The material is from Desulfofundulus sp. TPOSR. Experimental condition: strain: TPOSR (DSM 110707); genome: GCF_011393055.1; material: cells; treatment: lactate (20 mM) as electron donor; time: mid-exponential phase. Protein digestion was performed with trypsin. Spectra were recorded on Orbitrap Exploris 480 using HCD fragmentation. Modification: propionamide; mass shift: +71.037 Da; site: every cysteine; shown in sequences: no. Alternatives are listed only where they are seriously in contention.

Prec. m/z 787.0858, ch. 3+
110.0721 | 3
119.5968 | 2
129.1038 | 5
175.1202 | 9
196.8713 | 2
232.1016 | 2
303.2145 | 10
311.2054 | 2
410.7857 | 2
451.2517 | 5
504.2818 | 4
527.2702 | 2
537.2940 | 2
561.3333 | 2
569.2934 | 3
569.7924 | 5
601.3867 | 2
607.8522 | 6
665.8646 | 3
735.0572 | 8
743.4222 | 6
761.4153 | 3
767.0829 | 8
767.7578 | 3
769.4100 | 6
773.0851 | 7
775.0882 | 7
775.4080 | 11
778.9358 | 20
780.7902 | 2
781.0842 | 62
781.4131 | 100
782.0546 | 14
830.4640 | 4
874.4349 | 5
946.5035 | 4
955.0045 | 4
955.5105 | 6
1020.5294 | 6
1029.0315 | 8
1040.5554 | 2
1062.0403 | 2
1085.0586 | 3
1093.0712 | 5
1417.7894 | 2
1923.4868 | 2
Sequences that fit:
  FFRPPNDRDLEALREAEKR | 0.90
Formula: C103H163N33O31
Monoisotopic mass: 2358.2193 Da
Share of listed intensity explained: 61%
Bonds covered: 5 of 18
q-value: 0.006
Neutral mass: 2358.236 Da
Ions assigned: y1 at 175.1202; y2 at 303.2145; y10++ at 607.8522; y12++ at 743.4222; y16++ at 955.0045; b3 at 451.2517; b7 at 874.4349; b17++ at 1029.0315; b18++ at 1093.0712; y16-NH3++ at 946.5035; b16-H2O++ at 955.5105; b17-NH3++ at 1020.5294; p-H2O+++ at 781.0842; p-NH3+++ at 781.4131